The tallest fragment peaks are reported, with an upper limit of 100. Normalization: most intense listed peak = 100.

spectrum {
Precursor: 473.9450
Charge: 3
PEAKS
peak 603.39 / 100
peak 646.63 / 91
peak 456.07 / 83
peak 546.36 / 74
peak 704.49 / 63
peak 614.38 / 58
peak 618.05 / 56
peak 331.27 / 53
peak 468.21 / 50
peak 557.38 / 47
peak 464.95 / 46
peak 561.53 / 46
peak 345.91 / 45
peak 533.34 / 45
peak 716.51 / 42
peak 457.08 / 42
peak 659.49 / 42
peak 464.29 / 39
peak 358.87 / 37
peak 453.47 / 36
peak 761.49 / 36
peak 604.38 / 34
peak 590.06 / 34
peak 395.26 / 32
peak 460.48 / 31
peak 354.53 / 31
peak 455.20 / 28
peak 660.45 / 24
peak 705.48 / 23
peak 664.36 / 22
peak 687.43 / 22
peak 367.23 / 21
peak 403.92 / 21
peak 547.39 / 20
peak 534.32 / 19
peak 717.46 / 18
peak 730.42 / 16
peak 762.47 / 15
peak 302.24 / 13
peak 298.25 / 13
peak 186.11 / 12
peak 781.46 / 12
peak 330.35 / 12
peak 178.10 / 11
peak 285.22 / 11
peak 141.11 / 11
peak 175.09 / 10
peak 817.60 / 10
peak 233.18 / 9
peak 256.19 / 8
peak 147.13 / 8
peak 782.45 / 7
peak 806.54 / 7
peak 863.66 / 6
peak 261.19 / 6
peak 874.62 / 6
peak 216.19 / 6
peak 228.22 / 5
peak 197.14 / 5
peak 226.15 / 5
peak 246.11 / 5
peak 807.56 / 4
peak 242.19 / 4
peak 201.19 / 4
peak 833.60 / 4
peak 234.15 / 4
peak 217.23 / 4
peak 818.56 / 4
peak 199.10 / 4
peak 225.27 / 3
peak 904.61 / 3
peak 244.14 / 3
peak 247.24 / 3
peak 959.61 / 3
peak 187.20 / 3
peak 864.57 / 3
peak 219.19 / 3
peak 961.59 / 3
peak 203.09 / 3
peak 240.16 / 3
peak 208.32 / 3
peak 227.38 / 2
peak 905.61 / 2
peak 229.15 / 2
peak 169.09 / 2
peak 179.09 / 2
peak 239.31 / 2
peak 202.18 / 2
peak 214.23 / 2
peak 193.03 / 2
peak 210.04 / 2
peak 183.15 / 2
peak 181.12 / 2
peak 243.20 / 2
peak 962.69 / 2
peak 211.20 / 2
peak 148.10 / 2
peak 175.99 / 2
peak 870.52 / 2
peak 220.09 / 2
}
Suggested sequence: KLSD(cam)IFLSKPSK
Est. probability: 30%
Competing matches: KLSDIFLSK(cam)PSK (prob. 25%); K(cam)LSDIFLSKPSK (prob. 15%); (cam)-KLSDIFLSKPSK (prob. 15%)
Same sequence; the site is what is uncertain.
Species: Saccharomyces cerevisiae | Observed mass: 1418.813 Da
Ions assigned for the leading candidate: 646.63 -> y11++ | 546.36 -> y5 | 614.38 -> b5 | 331.27 -> y3 | 468.21 -> parent-H2O+++ | 659.49 -> y6 | 761.49 -> b6 | 590.06 -> y10++ | 460.48 -> y8++ | 660.45 -> y6 iso1 | 403.92 -> y7++ | 547.39 -> y5 iso1 | 762.47 -> b6 iso1 | 330.35 -> y6++ | 147.13 -> y1 | 806.54 -> y7 | 874.62 -> b7 | 216.19 -> y2-H2O | 807.56 -> y7 iso1 | 242.19 -> b2 | 225.27 -> b2-NH3 | 961.59 -> b8 | 214.23 -> a2 | 962.69 -> b8 iso1

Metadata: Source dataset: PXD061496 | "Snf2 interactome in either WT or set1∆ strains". The sample is from Saccharomyces cerevisiae. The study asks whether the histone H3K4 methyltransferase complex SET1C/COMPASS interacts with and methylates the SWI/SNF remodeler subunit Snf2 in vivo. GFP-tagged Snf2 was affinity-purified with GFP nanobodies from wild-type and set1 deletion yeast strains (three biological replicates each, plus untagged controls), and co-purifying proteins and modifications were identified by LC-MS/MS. Experimental condition: material: Snf2-GFP affinity purification; extract: GFP nanobody pull-down, in-gel trypsin digest. Protease used: trypsin. The instrument was Orbitrap Fusion. Fragment masses are of low resolution, good to about 0.5 m/z.